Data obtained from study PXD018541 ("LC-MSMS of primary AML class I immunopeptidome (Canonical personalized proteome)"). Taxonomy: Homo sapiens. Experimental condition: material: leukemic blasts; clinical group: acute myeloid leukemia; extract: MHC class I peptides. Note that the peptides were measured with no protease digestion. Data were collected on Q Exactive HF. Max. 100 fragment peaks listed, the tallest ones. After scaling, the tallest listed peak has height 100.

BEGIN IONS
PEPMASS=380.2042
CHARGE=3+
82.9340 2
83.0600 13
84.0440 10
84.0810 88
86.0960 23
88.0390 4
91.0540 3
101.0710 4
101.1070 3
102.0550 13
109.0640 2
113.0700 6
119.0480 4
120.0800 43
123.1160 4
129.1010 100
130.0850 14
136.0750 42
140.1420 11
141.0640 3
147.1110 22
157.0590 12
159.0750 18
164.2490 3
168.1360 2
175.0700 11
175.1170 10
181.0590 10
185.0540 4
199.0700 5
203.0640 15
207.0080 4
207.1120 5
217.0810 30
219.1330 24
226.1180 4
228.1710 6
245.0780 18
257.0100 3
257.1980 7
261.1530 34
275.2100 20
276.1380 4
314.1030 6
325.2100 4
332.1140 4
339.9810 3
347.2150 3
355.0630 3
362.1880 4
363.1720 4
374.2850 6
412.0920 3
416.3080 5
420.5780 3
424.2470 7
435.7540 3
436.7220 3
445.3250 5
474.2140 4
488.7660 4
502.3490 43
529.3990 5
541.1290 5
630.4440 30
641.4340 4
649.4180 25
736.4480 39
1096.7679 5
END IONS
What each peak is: E-H2O immonium at 84.0440; K-NH3 immonium at 84.0810; D immonium at 88.0390; K immonium at 101.1070; E immonium at 102.0550; F immonium at 120.0800; y1-H2O+ at 129.1010; y1-NH3+ at 130.0850; b2-H2O+ at 141.0640; y1+ at 147.1110; b2+ at 159.0750; y2-H2O+ at 257.1980; y2+ at 275.2100; internal FGA at 276.1380; internal SDE-H2O at 314.1030; y6++ at 325.2100; internal SDE at 332.1140; internal SFGA at 363.1720; y3+ at 374.2850; y8-H2O++ at 424.2470; y4+ at 445.3250; y5+ at 502.3490; y6+ at 649.4180; y7+ at 736.4480
Top hit: ASDESFGAVKK
How sure: confident
Mods: none
Formula: C49H79N13O18
Backbone bonds with an ion: 8 of 10
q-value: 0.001
Protein match: NAD kinase (NADK, O95544)
Position in protein: 149-159
Order taken from the database: A1-S2, D3-E4